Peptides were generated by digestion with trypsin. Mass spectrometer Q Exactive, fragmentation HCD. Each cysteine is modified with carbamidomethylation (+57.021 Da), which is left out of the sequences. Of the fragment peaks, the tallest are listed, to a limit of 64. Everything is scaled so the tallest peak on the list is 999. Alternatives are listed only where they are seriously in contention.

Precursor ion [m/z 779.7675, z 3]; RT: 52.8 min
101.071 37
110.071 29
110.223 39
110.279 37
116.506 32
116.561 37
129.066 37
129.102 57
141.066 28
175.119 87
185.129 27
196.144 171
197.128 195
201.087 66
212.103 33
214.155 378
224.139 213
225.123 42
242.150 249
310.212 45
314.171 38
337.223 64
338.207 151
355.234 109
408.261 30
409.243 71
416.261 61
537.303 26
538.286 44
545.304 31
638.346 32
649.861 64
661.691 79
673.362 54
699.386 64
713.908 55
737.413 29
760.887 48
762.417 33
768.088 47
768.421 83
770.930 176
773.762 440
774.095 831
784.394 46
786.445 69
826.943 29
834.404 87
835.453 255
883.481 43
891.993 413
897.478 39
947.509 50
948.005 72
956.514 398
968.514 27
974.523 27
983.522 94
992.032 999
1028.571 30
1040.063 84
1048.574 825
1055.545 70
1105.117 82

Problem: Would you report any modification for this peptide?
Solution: No, none.

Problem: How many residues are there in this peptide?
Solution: A total of 19 residues.

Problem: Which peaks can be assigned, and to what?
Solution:
ion	m/z
a1	101.071
y1	175.119
internal IA	185.129
internal AE	201.087
a2	214.155
b2-H2O	224.139
b2-NH3	225.123
b2	242.150
internal IAE	314.171
b3-H2O	337.223
b3-NH3	338.207
b3	355.234
b4-H2O	408.261
b4-NH3	409.243
y3	416.261
b5-H2O	537.303
b5-NH3	538.286
y4	545.304
y10 2+	649.861
y16 3+	661.691
y5	673.362
y17 3+	699.386
y11 2+	713.908
y12-NH3 2+	762.417
y12 2+	770.930
precursor-H2O 3+	773.762
precursor-NH3 3+	774.095
y6	786.445
y13-NH3 2+	826.943
y13 2+	835.453
y14-NH3 2+	883.481
y14 2+	891.993
y15-H2O 2+	947.509
y15-NH3 2+	948.005
y15 2+	956.514
y16-NH3 2+	983.522
y16 2+	992.032
y8	1028.571
y17-NH3 2+	1040.063
y17 2+	1048.574
y18 2+	1105.117

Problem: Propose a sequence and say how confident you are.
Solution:
  QLIAELENKNREILQEIQR - 0.99